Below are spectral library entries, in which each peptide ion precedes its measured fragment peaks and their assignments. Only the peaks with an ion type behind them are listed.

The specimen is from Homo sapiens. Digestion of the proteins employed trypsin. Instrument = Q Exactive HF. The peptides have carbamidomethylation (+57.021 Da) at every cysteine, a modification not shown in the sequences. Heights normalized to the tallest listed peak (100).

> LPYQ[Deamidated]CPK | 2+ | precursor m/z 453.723
70.066	72	immonium P
84.081	22	immonium K-17
86.097	69	immonium L/I
129.102	33	y(1)-18
136.076	11	immonium Y
147.113	17	y(1)
183.149	15	a(2)
211.143	5	b(2)
233.129	18	int. PY-28
244.165	11	y(2)
261.124	13	int. PY
397.180	100	y(6)^2+
404.194	6	y(3)
533.236	25	y(4)
696.299	25	y(5)
793.348	13	y(6)
Reliability: 99%